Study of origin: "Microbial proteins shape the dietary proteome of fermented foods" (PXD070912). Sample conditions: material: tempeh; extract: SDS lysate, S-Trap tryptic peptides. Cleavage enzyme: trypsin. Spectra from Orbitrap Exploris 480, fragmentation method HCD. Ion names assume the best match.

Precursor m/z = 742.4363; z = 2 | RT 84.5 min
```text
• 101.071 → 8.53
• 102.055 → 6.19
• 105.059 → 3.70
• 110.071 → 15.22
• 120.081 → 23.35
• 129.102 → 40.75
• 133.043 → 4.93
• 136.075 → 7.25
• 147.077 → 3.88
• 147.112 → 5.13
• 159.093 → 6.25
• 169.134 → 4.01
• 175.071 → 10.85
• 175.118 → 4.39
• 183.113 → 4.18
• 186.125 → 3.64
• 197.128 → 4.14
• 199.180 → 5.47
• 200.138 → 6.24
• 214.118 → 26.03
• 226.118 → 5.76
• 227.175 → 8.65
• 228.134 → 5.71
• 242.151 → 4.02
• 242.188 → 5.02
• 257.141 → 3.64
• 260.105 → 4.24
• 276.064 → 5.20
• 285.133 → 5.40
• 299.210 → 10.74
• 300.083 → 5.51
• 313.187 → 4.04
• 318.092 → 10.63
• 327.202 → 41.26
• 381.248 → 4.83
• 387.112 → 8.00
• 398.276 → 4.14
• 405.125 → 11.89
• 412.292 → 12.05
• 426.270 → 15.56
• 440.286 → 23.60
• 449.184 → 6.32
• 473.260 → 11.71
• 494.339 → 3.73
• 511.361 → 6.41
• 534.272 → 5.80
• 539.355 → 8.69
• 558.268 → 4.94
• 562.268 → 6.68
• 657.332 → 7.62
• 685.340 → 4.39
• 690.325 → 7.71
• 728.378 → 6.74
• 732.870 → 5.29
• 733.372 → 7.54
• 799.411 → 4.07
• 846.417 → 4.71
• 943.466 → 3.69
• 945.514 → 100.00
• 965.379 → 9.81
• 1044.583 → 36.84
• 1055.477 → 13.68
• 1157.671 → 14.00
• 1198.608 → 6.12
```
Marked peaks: 101.071 is imm. Q | 120.081 is imm. F | 129.102 is y1-H2O | 147.112 is y1 | 169.134 is int(VP-CO) | 186.125 is a3 | 197.128 is int(VP) | 199.180 is int(LI-CO) | 200.138 is y2-H2O | 214.118 is b3 | 226.118 is int(PQ) | 227.175 is int(LI) | 242.151 is int(AVA) | 299.210 is a4 | 313.187 is int(AVAA) | 327.202 is b4 | 412.292 is a5 | 440.286 is b5 | 473.260 is y9²⁺ | 511.361 is a6 | 539.355 is b6 | 558.268 is int(PQNFA) | 657.332 is int(PQNFAV) | 945.514 is y9 | 1044.583 is y10 | 1157.671 is y11
Candidate: GGVLIVPQNFAVAAK [0.85]; or something unlisted [0.15]
Modified residues: none
Intensity explained: 63%
Bond coverage: 5 of 14
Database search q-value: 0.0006